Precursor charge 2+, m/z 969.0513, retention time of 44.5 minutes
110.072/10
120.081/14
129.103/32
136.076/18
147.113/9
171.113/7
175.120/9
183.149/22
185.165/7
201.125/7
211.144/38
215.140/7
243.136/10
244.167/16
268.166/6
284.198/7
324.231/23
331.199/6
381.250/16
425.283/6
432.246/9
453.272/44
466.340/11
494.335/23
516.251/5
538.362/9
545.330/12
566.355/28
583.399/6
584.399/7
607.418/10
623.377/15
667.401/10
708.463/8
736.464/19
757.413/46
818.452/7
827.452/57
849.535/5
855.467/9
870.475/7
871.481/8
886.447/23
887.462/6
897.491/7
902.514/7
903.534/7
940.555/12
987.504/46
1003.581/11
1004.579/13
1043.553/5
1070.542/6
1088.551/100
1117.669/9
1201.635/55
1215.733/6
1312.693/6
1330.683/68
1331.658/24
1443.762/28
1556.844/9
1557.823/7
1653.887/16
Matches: {"LGIPLLEITTEPDITSPK": 0.99}
Modifications: none; Monoisotopic mass: 1936.0769 Da; Share of listed intensity explained: 76%; Cleavages seen: 15 of 17; Protein's organism: Methanococcus maripaludis; Measured neutral mass: 1936.088 Da; Order not fixed by the main ion series: L1-G2, P12-D13
Annotation: y1-H2O+ (129.103) | y1+ (147.113) | b2+ (171.113) | int IP-CO (183.149) | int IP (211.144) | int IT (215.140) | int LE (243.136) | y2+ (244.167) | int GIP (268.166) | b3+ (284.198) | int IPL (324.231) | y3+ (331.199) | b4+ (381.250) | y4+ (432.246) | int PLLE (453.272) | a5+ (466.340) | b5+ (494.335) | y5+ (545.330) | int PLLEI (566.355) | b6+ (607.418) | int PLLEIT (667.401) | a7+ (708.463) | b7+ (736.464) | y7+ (757.413) | y15-H2O++ (818.452) | y15++ (827.452) | y8+ (886.447) | y9+ (987.504) | y10-H2O+ (1070.542) | y10+ (1088.551) | y11+ (1201.635) | y12+ (1330.683) | y13+ (1443.762) | y14+ (1556.844) | y15+ (1653.887)

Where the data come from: The study's record names Nitratidesulfovibrio vulgaris str. Hildenborough and Methanococcus maripaludis S2. Sample details: treatment: monoculture; material: whole cells; medium: CCMA medium, anaerobic, 37 °C; time: stationary phase. Protein cleavage by trypsin. Tandem mass spectra were obtained on Orbitrap Exploris 480 by means of HCD fragmentation.